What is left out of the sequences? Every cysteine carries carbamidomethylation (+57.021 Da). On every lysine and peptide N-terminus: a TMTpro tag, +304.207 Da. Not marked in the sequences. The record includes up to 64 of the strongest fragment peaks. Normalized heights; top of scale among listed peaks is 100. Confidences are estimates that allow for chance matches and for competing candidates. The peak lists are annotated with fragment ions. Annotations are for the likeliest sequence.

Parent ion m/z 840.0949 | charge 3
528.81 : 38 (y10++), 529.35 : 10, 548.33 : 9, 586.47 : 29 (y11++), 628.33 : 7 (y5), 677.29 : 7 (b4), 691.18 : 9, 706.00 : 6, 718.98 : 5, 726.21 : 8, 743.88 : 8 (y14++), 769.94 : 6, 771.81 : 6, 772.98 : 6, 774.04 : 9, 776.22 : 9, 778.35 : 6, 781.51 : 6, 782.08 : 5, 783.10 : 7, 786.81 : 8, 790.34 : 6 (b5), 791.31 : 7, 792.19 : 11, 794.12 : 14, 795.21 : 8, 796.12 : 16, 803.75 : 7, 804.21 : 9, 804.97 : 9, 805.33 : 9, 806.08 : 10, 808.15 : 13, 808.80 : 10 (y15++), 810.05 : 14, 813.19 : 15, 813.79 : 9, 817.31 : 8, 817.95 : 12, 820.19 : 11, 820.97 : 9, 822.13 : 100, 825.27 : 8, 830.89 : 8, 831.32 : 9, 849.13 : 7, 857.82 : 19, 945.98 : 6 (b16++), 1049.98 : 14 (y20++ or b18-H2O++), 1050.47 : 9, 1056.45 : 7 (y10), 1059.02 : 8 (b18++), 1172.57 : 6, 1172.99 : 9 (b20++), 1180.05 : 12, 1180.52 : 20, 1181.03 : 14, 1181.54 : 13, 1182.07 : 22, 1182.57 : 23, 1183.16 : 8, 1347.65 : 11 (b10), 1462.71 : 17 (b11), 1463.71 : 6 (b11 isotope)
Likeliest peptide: DGTVLLEEADDGTGGRPEVQR (near certain)
Precursor error: -0.1 ppm
Explained intensity: 24%
Backbone bonds with an ion: 9 of 20
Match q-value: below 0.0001
From protein: Flavin-dependent monooxygenase (KY5_8045, A0A291QNH0)
Precursor neutral mass: 2517.263 Da

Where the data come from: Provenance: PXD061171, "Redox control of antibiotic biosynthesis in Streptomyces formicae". This one is from Streptomyces formicae. Recorded for this sample: material: whole-cell biomass; medium: SFM agar; time: 5 days growth. Digestion of the proteins employed trypsin. Fragmentation: CID; instrument: Orbitrap Eclipse. The fragment scans are low resolution (about ±0.5 m/z).